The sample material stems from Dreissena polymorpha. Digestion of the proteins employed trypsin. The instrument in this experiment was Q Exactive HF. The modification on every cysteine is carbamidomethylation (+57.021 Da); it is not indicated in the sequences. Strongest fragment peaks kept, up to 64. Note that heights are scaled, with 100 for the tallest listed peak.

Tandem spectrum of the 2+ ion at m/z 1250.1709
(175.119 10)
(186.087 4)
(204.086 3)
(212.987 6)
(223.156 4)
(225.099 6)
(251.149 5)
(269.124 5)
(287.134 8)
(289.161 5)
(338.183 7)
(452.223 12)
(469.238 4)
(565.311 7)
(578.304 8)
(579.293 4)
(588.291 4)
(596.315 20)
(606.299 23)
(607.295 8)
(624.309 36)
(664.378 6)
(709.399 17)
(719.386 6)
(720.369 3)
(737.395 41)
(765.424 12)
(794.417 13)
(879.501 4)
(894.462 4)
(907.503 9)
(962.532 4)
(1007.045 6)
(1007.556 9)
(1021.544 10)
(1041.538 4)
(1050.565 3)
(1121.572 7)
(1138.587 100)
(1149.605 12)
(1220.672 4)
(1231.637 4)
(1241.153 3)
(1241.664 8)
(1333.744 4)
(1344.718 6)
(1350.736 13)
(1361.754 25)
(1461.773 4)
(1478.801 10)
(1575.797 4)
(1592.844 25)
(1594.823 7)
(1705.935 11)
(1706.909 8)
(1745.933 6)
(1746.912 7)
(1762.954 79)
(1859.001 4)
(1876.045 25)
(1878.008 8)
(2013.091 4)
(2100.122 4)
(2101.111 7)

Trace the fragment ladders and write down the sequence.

The neutral mass is 2498.327 Da for the 2+ precursor at m/z 1250.1709.

In the y series, reading runs from the C-terminus and begins at water plus a proton (19.018):
y1 175.119: +156.101 = R
y2 289.161: +114.042 = N
y3 452.223: +163.062 = Y
y4 565.311: +113.088 = L/I
y5 664.378: +99.067 = V
y6 765.424: +101.046 = T
y7 894.462: +129.038 = E
y8 1041.538: +147.076 = F
y9 1138.587: +97.049 = P
y11 1350.736: +212.149 = tentatively L/I + V, order unknown
y12 1478.801: +128.065 = Q
y13 1592.844: +114.043 = N
y14 1705.935: +113.091 = L/I
y15 1762.954: +57.019 = G
y16 1876.045: +113.091 = L/I
y17 2013.091: +137.046 = H
y18 2100.122: +87.031 = S
Last y -> MH+ (whole peptide): 399.21 = an unassigned stretch

In the b series, reading runs from the N-terminus and begins at a proton (1.007):
b2 186.087: +185.080 = tentatively A + N, or G + Q, order unknown
b3 287.134: +101.047 = T
b? 624.309: +337.175 = an unassigned stretch
b? 737.395: +113.086 = L/I
b? 794.417: +57.022 = G
b? 907.503: +113.086 = L/I
b? 1021.544: +114.041 = N
b? 1149.605: +128.061 = Q
b? 1361.754: +212.149 = tentatively L/I + V, order unknown

b 287.134 plus y 2100.122 differs from the neutral mass plus two protons by 113.09 = L/I

From these steps alone: (185.080 Da)TLSHLGLNQ(212.149 Da)PFETVLYNR. L = Leu or Ile.

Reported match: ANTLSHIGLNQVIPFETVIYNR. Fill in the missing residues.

185.080 = AN (calculated 185.080)
212.149 = VI (calculated 212.152)
The peptide's calculated mass is 2498.328 Da.

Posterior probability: 99%
Assignments:
y1	175.12
b2	186.09
HI-CO internal	223.16
SH internal	225.10
HI internal	251.15
b3-H2O	269.12
b3	287.13
y2	289.16
LSH internal	338.18
y3	452.22
b5-H2O	469.24
y4	565.31
a6	596.32
b6-H2O	606.30
b6	624.31
y5	664.38
a7	709.40
b7-H2O	719.39
b7-NH3	720.37
b7	737.40
y6	765.42
b8	794.42
a9	879.50
y7	894.46
b9	907.50
y17(2+)	1007.05
b10	1021.54
y8	1041.54
y18(2+)	1050.57
y9-NH3	1121.57
y9	1138.59
b11	1149.61
b12-NH3	1231.64
parent-H2O(2+)	1241.15
parent-NH3(2+)	1241.66
b13-NH3	1344.72
y11	1350.74
b13	1361.75
y12-NH3	1461.77
y12	1478.80
y13	1592.84
y14	1705.94
y15-NH3	1745.93
y15	1762.95
y16-NH3	1859.00
y16	1876.05
y17	2013.09
y18	2100.12
y18 13C	2101.11